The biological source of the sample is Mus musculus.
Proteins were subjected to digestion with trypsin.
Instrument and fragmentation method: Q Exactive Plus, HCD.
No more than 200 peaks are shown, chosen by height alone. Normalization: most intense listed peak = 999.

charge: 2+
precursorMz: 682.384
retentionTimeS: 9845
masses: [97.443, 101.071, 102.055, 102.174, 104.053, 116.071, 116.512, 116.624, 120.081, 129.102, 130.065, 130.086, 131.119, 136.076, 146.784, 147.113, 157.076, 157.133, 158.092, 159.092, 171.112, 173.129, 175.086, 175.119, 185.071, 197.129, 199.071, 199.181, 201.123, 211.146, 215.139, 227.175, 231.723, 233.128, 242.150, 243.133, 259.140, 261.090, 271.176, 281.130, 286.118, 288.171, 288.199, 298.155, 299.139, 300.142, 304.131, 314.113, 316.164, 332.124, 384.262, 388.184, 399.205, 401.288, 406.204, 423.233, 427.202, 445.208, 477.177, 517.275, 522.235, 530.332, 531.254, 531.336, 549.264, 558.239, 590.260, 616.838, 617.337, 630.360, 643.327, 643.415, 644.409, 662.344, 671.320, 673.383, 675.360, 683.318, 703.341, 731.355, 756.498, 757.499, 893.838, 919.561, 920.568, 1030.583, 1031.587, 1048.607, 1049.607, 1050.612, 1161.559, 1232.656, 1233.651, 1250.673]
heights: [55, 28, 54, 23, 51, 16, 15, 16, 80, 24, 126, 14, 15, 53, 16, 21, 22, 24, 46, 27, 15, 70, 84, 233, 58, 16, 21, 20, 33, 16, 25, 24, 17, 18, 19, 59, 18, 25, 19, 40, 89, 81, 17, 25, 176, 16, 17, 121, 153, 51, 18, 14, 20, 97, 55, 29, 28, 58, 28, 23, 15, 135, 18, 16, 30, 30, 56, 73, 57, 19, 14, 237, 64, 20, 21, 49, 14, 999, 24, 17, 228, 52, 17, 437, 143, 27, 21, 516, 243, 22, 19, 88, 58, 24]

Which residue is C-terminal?
It is arginine (R).

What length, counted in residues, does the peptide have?
The peptide has 10 residues.

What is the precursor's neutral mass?
Multiplying (m/z − 1.00728) by 2 gives a neutral mass of 1362.753 Da.

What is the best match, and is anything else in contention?
LW[Oxidation]EYLLELLR (highly likely, 90%)

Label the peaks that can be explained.
102.06 -> imm E, 136.08 -> imm Y, 158.09 -> y1-NH3, 159.09 -> imm W, 175.12 -> y1, 199.18 -> internal LL-CO, 215.14 -> internal LE-CO, 227.18 -> internal LL, 243.13 -> internal LE, 271.18 -> y2-NH3, 288.17 -> a2, 288.20 -> y2, 298.16 -> b2-H2O, 304.13 -> internal W[Oxidation]E-CO, 314.11 -> internal W[Oxidation]E-H2O, 316.16 -> b2, 332.12 -> internal W[Oxidation]E, 384.26 -> y3-NH3, 401.29 -> y3, 427.20 -> b3-H2O, 445.21 -> b3, 530.33 -> y4, 531.34 -> y4 isotope, 590.26 -> b4-H2O, 616.84 -> y9-H2O++, 617.34 -> y9-H2O++ isotope, 643.42 -> y5, 673.38 -> prec-H2O++, 703.34 -> b5-H2O, 756.50 -> y6, 757.50 -> y6 isotope, 919.56 -> y7, 920.57 -> y7 isotope, 1030.58 -> y8-H2O, 1031.59 -> y8-H2O isotope, 1048.61 -> y8, 1049.61 -> y8 isotope, 1050.61 -> y8 2nd isotope, 1232.66 -> y9-H2O, 1233.65 -> y9-H2O isotope, 1250.67 -> y9

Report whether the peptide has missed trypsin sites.
No, none.

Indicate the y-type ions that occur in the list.
y1, y2, y3, y4, y5, y6, y7, y8 and y9.